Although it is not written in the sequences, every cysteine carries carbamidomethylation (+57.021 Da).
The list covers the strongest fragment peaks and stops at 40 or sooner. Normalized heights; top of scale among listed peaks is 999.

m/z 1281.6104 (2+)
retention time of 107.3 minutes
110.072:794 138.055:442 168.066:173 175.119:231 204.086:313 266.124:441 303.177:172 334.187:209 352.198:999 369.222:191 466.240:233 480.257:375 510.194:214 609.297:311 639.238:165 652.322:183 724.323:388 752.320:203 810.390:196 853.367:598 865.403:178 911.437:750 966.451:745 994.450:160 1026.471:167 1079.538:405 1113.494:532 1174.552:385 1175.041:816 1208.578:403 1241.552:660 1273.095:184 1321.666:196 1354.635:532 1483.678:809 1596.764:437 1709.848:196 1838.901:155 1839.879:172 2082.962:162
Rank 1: TIHQEDELIEIQSDTGTWYQR - 0.99
Mods: none
Chemical formula: C111H168N30O40
Monoisotopic mass: 2561.2034 Da
Precursor error: +1.1 ppm
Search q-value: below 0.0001
Species: Mus musculus
Order not fixed by the main ion series: T1-I2, G16-T17
Assigned peaks:
* 110.072 = immonium H
* 175.119 = y1
* 266.124 = internal HQ
* 303.177 = y2
* 334.187 = b3-H2O
* 352.198 = b3
* 466.240 = y3
* 480.257 = b4
* 510.194 = internal HQED
* 609.297 = b5
* 652.322 = y4
* 724.323 = b6
* 810.390 = y6
* 853.367 = b7
* 911.437 = y7
* 966.451 = b8
* 1026.471 = y8
* 1079.538 = b9
* 1113.494 = y9
* 1174.552 = y19++
* 1208.578 = b10
* 1241.552 = y10
* 1273.095 = precursor-NH3++
* 1321.666 = b11
* 1354.635 = y11
* 1483.678 = y12
* 1596.764 = y13
* 1709.848 = y14
* 1838.901 = y15
* 2082.962 = y17

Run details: Sample species: Mus musculus. Experimental condition: genotype: wild type; material: forebrain; extract: integral membrane fraction (carbonate-extracted); time: adult. For digestion, trypsin was used.